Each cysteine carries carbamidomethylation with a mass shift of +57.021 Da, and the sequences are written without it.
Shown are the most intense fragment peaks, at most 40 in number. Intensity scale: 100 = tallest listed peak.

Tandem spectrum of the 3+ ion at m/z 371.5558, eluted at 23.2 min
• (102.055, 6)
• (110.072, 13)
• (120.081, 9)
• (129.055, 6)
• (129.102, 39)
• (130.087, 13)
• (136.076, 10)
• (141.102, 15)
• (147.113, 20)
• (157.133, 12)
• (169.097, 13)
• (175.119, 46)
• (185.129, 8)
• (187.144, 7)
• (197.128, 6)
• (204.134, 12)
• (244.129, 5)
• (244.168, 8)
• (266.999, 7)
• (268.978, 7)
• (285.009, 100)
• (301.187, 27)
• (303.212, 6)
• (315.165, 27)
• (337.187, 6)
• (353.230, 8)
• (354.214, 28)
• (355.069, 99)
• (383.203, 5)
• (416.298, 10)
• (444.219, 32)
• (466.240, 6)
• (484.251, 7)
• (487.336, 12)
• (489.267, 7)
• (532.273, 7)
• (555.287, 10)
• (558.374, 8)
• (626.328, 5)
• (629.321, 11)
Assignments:
  175.119 y(1) +R
  303.212 y(2) +K
  416.298 y(3) +L
  487.336 y(4) +A
  244.168 y(4)^2
  558.374 y(5) +A
  383.203 b(3) +RPE
  484.251 b(4) +T
  555.287 b(5) +A
  626.328 b(6) +A
  466.240 b(4)-18
  102.055 immonium E
Proposed peptides: {"RPETAAALKR": "very high"}
Elemental formula: C47H85N17O14
Intensity explained: 19%
Cleavages seen: 7 of 9
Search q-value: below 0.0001
Neutral mass: 1111.646 Da

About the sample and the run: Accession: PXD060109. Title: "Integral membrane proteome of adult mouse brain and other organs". In terms of species, the sample is from Mus musculus. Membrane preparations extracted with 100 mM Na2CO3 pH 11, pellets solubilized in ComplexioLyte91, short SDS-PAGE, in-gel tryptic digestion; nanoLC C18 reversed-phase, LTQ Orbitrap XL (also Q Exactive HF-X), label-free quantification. Experimental condition: genotype: wild type; material: lung; extract: integral membrane fraction (carbonate-extracted); time: adult. The digesting enzyme was trypsin.